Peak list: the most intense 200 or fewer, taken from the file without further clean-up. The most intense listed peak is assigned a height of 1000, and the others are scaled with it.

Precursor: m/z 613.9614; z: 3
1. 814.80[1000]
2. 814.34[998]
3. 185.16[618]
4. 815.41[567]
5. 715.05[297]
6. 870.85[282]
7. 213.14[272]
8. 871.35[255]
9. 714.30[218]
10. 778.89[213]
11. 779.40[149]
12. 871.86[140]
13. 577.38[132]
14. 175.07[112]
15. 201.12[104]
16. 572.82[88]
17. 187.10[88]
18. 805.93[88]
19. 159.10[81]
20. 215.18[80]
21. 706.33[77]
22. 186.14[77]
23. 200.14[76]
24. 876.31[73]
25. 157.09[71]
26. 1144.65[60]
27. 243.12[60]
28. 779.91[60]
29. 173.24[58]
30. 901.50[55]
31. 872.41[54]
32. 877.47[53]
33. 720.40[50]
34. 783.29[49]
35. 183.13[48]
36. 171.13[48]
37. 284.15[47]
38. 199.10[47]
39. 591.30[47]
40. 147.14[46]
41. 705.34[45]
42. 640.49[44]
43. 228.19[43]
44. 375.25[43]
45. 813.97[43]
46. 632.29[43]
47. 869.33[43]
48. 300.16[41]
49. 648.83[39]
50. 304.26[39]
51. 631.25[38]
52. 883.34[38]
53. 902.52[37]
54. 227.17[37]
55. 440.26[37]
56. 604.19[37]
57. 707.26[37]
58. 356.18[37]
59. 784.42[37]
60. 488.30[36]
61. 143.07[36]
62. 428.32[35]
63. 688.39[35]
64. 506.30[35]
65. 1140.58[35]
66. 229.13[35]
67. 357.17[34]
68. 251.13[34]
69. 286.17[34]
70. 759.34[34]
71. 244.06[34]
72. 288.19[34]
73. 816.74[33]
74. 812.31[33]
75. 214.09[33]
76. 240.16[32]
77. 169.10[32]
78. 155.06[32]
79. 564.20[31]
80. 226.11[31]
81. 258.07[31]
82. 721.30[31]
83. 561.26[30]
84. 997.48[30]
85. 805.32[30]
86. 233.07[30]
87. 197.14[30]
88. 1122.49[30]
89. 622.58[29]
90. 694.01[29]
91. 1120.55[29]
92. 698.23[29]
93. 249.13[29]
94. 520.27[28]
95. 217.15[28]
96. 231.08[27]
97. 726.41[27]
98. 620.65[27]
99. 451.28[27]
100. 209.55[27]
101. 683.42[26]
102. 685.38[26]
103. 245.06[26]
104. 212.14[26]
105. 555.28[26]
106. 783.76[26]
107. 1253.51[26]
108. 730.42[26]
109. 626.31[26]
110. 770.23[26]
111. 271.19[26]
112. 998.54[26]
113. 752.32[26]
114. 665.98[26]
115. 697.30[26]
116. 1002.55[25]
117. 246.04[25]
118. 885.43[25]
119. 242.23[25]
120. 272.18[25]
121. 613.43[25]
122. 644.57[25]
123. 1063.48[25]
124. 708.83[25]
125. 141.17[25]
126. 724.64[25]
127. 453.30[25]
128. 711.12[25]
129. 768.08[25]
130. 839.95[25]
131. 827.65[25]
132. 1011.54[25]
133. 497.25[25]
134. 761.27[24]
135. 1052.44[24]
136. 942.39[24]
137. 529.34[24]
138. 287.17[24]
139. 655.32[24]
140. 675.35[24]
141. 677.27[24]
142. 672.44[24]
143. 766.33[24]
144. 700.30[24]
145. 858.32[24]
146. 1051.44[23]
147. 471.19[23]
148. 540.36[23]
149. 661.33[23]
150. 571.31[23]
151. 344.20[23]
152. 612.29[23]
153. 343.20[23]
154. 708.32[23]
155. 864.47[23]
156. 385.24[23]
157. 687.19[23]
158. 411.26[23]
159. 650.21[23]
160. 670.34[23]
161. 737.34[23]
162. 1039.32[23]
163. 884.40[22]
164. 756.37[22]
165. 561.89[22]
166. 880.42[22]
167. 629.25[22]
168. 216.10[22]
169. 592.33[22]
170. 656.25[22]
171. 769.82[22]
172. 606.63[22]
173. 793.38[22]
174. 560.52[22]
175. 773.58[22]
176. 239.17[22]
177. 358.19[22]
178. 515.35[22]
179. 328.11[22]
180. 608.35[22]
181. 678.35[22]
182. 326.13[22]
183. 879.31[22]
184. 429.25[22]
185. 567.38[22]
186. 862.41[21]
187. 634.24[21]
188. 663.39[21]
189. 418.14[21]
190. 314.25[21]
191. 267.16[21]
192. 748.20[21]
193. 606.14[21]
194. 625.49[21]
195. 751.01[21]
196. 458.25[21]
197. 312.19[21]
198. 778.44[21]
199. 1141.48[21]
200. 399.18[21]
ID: VLAEMRE(me)QYEAMAER
Conf.: 0.65
Close rivals: VLAEMREQYE(me)AMAER (confidence 0.20); anything else (confidence 0.15)
From protein: Keratin, type I cytoskeletal 13 (KRT13, P13646)
Peak annotations for the leading candidate:
- 175.07: y1
- 185.16: a2
- 213.14: b2
- 284.15: b3
- 375.25: y3
- 506.30: y4
- 577.38: y5
- 706.33: y6
- 707.26: y6 isotope
- 714.30: y11^2
- 778.89: y12^2
- 814.80: y13^2
- 869.33: y7
- 870.85: y14^2
- 997.48: y8
- 1140.58: y9
- 1141.48: y9 isotope

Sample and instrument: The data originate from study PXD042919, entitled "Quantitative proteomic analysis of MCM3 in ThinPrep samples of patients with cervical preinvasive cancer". The sample was prepared from Homo sapiens. Experimental condition: material: cervical cytology cells (ThinPrep liquid-based sample); method: Orbitrap Fusion, DDA. The protease here was trypsin. Fragment m/z values are accurate only to about 0.5.